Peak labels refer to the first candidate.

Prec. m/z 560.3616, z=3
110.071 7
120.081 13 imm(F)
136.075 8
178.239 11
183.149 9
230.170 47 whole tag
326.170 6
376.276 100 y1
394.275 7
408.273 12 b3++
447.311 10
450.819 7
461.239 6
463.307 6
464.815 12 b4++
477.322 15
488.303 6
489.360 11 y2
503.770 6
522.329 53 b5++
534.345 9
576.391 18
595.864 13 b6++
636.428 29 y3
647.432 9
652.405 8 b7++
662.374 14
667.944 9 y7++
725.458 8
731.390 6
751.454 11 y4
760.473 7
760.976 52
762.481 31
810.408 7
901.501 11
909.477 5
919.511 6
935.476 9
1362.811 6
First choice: [+229.1629]-DK[+229.1629]LLDFIK[+229.1629]
How sure: 99%
PTMs: a TMT 6/10/11-plex tag on the N-terminus, a TMT 6/10/11-plex tag on K2 and a TMT 6/10/11-plex tag on K8
Chemical formula: C71[13C]12H138N13[15N]3O19
Calculated mass: 1678.0638 Da
Precursor mass error: -0.5 ppm
Matched intensity: 51%
Cleavages seen: 6 of 7
Protein match: Protein disulfide-isomerase (P4HB, A0ABI7YP54)
Residues: 225-232
Observed mass: 1678.063 Da
Likely co-fragmented peptide: [+229.1629]-TLM[+15.9949]ALGSLAVTK[+229.1629] [z=3] - 477.322 y2, 576.391 y3, 647.432 y4, 662.374 b4, 919.511 b7

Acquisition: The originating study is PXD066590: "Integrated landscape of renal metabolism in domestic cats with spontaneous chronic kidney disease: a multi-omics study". Sample from Felis catus. Sample conditions: material: kidney medulla. The proteins underwent trypsin digestion. Data were collected on Orbitrap Fusion Lumos.